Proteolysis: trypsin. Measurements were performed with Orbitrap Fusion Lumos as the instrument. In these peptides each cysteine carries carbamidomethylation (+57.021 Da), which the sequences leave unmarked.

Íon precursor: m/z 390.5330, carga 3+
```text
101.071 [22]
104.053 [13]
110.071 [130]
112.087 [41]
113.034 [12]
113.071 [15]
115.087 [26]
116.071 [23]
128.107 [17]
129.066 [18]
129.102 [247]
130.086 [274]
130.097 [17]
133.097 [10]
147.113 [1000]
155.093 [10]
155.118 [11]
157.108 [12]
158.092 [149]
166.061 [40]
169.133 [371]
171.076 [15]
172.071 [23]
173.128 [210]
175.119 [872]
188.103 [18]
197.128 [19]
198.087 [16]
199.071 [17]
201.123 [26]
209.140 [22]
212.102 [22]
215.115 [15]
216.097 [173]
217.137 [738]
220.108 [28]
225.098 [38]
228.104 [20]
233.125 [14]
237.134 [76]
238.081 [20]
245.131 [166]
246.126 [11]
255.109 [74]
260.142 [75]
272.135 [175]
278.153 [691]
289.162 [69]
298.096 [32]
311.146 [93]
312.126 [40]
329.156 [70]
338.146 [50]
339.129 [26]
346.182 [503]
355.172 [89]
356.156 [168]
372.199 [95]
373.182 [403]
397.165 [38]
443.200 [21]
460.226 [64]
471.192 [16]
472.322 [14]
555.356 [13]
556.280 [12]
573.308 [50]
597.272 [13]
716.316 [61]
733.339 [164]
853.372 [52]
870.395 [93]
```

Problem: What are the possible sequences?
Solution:
- TVVHCLNGGGR (0.99)

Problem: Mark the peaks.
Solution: 110.071 imm(H) | 112.087 imm(R-NH3) | 157.108 y1-H2O | 158.092 y1-NH3 | 172.071 int. GGG | 173.128 a2 | 175.119 y1 | 201.123 b2 | 215.115 y2-NH3 | 272.135 y3-NH3 | 289.162 y3 | 329.156 y4-NH3 | 346.182 y4 | 397.165 int. VHC | 443.200 y5-NH3 | 460.226 y5 | 556.280 y6-NH3 | 573.308 y6 | 716.316 y7-NH3 | 733.339 y7 | 853.372 y8-NH3 | 870.395 y8